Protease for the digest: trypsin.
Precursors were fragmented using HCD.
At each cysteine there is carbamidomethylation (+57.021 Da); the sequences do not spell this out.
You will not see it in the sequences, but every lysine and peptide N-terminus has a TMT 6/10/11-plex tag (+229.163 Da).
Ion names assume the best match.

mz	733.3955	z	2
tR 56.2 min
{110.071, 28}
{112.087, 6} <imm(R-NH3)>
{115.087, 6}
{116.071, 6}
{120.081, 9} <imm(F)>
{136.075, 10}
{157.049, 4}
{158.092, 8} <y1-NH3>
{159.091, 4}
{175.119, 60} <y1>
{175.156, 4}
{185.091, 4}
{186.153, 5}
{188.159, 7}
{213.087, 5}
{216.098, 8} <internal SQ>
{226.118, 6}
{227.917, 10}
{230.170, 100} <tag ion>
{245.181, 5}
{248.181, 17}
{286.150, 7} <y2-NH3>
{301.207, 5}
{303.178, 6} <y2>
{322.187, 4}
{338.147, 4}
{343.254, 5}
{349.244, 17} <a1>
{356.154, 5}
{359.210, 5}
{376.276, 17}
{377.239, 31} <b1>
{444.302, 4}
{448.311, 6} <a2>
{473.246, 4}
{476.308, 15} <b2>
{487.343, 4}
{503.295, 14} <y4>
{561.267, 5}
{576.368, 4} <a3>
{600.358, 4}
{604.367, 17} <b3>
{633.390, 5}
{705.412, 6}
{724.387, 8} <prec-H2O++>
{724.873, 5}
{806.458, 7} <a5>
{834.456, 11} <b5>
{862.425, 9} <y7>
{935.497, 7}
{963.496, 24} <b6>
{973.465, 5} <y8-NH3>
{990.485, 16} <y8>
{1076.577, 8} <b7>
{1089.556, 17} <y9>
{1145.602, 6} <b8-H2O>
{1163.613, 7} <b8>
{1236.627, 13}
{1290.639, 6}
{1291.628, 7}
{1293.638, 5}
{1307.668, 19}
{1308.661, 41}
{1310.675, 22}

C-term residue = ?
R, that is, arginine.

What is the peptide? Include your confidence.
{"FVQETELSQR": "98%"}